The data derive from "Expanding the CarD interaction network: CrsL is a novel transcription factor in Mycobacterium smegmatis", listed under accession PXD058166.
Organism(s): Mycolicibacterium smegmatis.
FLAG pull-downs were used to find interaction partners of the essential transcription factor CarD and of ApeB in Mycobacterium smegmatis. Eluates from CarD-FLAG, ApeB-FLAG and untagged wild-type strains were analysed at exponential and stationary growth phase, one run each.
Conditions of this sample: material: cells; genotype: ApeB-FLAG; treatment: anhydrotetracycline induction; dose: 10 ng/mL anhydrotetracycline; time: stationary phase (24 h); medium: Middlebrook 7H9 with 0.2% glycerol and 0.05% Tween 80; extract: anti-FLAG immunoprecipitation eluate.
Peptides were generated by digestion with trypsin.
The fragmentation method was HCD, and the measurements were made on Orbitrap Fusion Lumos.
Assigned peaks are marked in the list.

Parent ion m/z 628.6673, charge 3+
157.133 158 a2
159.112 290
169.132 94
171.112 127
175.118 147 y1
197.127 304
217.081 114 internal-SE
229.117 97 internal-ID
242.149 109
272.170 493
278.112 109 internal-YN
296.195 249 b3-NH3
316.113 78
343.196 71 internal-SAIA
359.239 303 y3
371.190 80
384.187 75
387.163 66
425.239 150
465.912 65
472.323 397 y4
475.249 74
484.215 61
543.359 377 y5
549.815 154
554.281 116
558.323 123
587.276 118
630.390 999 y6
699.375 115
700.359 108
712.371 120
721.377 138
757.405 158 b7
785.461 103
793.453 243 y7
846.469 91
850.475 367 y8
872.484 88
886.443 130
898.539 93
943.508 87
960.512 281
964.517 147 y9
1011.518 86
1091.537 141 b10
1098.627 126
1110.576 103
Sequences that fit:
#1 ALKIDSEYNGYSAIAIR (confidence 0.99)
Precursor error: +0.6 ppm | Matched intensity: 49% | Backbone bonds with an ion: 9 of 16 | Protein match: Geranylgeranyl reductase (MSMEI_0998, I7G7T9) | Location: 165-181 | Taxon: Mycolicibacterium smegmatis | Residues the ladder does not order: A1-E7, A15-I16